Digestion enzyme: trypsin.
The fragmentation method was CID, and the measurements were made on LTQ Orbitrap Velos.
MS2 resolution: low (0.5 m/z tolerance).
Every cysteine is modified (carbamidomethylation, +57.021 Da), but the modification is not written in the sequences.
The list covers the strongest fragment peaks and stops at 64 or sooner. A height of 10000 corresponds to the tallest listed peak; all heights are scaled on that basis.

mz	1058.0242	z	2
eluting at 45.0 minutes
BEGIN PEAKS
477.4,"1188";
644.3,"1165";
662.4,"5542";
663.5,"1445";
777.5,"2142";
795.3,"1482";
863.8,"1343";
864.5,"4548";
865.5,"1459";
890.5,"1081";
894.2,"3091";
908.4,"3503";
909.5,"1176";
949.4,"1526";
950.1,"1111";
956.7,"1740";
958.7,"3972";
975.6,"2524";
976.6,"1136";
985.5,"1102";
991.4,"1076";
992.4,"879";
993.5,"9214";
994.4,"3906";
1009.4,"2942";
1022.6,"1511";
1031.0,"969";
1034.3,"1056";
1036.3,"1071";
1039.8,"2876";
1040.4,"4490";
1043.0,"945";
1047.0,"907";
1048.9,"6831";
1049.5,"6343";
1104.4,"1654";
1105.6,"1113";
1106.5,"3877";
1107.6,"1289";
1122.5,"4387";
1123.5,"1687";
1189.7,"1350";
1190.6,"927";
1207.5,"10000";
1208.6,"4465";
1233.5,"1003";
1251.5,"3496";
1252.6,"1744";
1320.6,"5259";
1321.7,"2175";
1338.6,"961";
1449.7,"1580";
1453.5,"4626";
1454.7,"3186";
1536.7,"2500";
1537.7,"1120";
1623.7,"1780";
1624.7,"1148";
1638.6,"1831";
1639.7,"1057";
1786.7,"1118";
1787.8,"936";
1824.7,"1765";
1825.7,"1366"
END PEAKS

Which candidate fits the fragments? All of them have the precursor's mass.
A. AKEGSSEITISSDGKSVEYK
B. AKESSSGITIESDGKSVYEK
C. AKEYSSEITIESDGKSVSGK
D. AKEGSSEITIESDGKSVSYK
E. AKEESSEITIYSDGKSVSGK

AKEYSSEITIESDGKSVSGK, choice C. Totals of matched b and y ions: 6 for A, 5 for B, 26 for C, 5 for D and 16 for E.

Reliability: 99%
Labelled peaks: y5 at 477.4, y7-H2O at 644.3, y7 at 662.4, y7 M+1 at 663.5, y8 at 777.5, b7 at 795.3, y9 at 864.5, y9 M+1 at 865.5, b8-H2O at 890.5, y17^2 at 894.2, b8 at 908.4, b8 M+1 at 909.5, b18^2 at 956.7, y18^2 at 958.7, b9-H2O at 991.4, y10 at 993.5, y10 M+1 at 994.4, b9 at 1009.4, y19^2 at 1022.6, parent-H2O^2 at 1048.9, b10-H2O at 1104.4, b10-H2O M+1 at 1105.6, y11 at 1106.5, y11 M+1 at 1107.6, b10 at 1122.5, b10 M+1 at 1123.5, y12 at 1207.5, y12 M+1 at 1208.6, b11-H2O at 1233.5, b11 at 1251.5, b11 M+1 at 1252.6, y13 at 1320.6, y13 M+1 at 1321.7, b12 at 1338.6, y14 at 1449.7, b13 at 1453.5, b13 M+1 at 1454.7, y15 at 1536.7, y15 M+1 at 1537.7, y16 at 1623.7, y16 M+1 at 1624.7, b15 at 1638.6, b15 M+1 at 1639.7, y17 at 1786.7, y17 M+1 at 1787.8, b17 at 1824.7, b17 M+1 at 1825.7